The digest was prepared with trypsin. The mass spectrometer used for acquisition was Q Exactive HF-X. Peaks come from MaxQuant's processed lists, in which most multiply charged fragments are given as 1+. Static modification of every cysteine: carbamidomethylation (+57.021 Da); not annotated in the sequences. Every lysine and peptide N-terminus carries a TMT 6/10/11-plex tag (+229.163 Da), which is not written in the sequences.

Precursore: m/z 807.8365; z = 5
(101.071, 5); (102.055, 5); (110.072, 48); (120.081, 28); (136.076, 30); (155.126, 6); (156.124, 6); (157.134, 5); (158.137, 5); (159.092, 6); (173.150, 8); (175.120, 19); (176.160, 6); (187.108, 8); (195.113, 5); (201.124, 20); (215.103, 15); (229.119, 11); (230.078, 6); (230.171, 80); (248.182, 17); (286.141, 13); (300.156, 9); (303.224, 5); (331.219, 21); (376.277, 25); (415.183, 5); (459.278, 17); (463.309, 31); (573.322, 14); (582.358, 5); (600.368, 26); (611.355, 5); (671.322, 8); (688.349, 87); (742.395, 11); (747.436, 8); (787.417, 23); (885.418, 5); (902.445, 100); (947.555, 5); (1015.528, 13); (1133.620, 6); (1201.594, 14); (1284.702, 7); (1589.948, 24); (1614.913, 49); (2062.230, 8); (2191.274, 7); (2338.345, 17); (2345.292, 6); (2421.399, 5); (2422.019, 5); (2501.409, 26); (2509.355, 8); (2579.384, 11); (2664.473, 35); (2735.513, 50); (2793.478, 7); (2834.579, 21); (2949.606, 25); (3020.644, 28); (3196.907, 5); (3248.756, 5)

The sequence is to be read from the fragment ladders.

Precursor m/z = 807.8365, charge = 5+, neutral mass = 4034.146 Da.

Reading the y ions from the C-terminus, with water plus a proton (19.018) as the start:
y1 376.277: +357.259 = K(+229.16)
y2 463.309: +87.032 = S
y3 600.368: +137.059 = H
y4 747.436: +147.068 = F
y6 947.555: +200.119 = possibly L/I + S, or T + V (order not shown)
y? 1133.620: +186.065 = possibly W, or A + D, or E + G (order not shown)
y? 1589.948: +456.328 = possibly K(+229.16) + V (order not shown)
y? 2062.230: +472.282 = possibly D + K(+229.16) (order not shown)
y? 2191.274: +129.044 = E
y? 2338.345: +147.071 = F
y? 2501.409: +163.064 = Y
y? 2664.473: +163.064 = Y
y? 2735.513: +71.040 = A
y? 2834.579: +99.066 = V
y? 2949.606: +115.027 = D
y? 3020.644: +71.038 = A
y? 3248.756: +228.112 = possibly D + L/I, or E + V, or M + P (order not shown)
Intact peptide (MH+) less the final y ion: 786.40 = an unassigned stretch

Series: b; read from: N-terminus; start: a proton (1.007):
b1 331.219: +330.212 = T with the terminal +229.16
b2 459.278: +128.059 = Q
b3 573.322: +114.044 = N
b4 688.349: +115.027 = D
b5 787.417: +99.068 = V
b6 902.445: +115.028 = D
b7 1015.528: +113.083 = L/I
b? 1201.594: +186.066 = possibly W, or A + D, or E + G (order not shown)

Combined: TQNDVDLADVAYYFE[472.282][456.328][186.065][200.119]FHSK. These steps give only the mass of each gap. Mass does not tell L from I, so L stands for either.

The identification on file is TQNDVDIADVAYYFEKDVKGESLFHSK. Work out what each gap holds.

K(tmt)D accounts for the 472.282 gap (calc. 472.285).
VK(tmt) accounts for the 456.328 gap (calc. 456.326).
GE accounts for the 186.065 gap (calc. 186.064).
SL accounts for the 200.119 gap (calc. 200.116).
Peptide mass: 4034.145 Da (calculated).

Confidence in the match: 99%
Fragment annotation: b6 902.445 | b4 688.349 | intact tag 230.171 | y17 2735.513 | immonium H 110.072 | y16 2664.473 | y2 463.309 | immonium Y 136.076 | immonium F 120.081 | y20 3020.644 | y15 2501.409 | y3 600.368 | y19 2949.606 | y1 376.277 | y10 1589.948 | b5 787.417 | b1 331.219 | y18 2834.579 | internal SL 201.124 | b2 459.278 | y14 2338.345 | internal DV 215.103 | b3 573.322 | b9 1201.594 | b7 1015.528 | internal ADV 286.141 | internal DI 229.119 | internal DIA 300.156 | y4 747.436 | internal DV-CO 187.108 | y12 2062.230 | b4-NH3 671.322 | y13 2191.274 | y8 1133.620 | internal ND 230.078 | b6-NH3 885.418 | y3-H2O 582.358 | y6 947.555 | y22 3248.756 | immonium E 102.055 | internal DIAD 415.183 | immonium Q 101.071 | a1 303.224